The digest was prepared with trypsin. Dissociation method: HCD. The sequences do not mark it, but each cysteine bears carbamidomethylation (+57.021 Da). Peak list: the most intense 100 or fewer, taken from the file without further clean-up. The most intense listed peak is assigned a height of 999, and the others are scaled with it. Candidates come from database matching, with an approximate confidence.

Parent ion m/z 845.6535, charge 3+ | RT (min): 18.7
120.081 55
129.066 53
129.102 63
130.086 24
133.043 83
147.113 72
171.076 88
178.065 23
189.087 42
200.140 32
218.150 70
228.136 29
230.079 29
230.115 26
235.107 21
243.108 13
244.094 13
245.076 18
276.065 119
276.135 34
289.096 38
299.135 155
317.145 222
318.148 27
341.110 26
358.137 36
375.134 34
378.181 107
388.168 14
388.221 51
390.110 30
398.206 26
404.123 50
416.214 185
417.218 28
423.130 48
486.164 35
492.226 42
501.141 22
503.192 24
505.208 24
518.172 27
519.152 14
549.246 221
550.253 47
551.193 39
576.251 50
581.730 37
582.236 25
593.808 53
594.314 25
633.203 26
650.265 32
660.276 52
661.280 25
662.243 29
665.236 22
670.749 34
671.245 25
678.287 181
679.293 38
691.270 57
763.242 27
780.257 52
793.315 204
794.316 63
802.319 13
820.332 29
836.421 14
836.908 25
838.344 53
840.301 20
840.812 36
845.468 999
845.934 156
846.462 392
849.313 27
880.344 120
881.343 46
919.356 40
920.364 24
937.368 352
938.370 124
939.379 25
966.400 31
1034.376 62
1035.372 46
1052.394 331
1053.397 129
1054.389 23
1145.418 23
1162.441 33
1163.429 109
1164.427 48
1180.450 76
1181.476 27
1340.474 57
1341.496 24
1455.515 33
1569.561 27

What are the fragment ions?
imm. F (120.081), y1-H2O (129.102), y1-NH3 (130.086), imm. C(cam) (133.043), y1 (147.113), b2-H2O (171.076), b2 (189.087), y2-H2O (200.140), y2 (218.150), internal-QV (228.136), internal-ND (230.079), internal-TQ (230.115), internal-QN (243.108), internal-QD (244.094), internal-DE (245.076), internal-CD (276.065), internal-FQ (276.135), internal-CQ (289.096), b3-H2O (299.135), b3 (317.145), b3 iso1 (318.148), internal-QND (358.137), internal-VCD (375.134), y3 (378.181), internal-QVC (388.168), a4 (388.221), internal-NDC (390.110), b4-H2O (398.206), internal-DCQ (404.123), b4 (416.214), b4 iso1 (417.218), internal-CDF (423.130), y4 (492.226), internal-QVCD (503.192), internal-DFQN (505.208), internal-DCQD (519.152), y5 (549.246), y5 iso1 (550.253), internal-CDFQ (551.193), b5 (576.251), y11-H2O²⁺ (581.730), y11-H2O²⁺ iso1 (582.236), y6-H2O (660.276), y6-H2O iso1 (661.280), y12-NH3²⁺ (662.243), y12²⁺ (670.749), y12²⁺ iso1 (671.245), y6 (678.287), y6 iso1 (679.293), b6 (691.270), y7 (793.315), y7 iso1 (794.316), b7-H2O (820.332), b7 (838.344), y15-H2O²⁺ (840.301), y15²⁺ (849.313), y8 (880.344), y8 iso1 (881.343), y9-H2O (919.356), y9-H2O iso1 (920.364), y9 (937.368), y9 iso1 (938.370), y9 iso2 (939.379), b8 (966.400), y10-H2O (1034.376), y10-H2O iso1 (1035.372), y10 (1052.394), y10 iso1 (1053.397), y11-H2O (1162.441), y11-NH3 (1163.429), y11-NH3 iso1 (1164.427), y11 (1180.450), y12 (1340.474), y13 (1455.515), y14 (1569.561)

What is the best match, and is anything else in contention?
STQVCDFQNDCQDGSDEGNCAK (99%)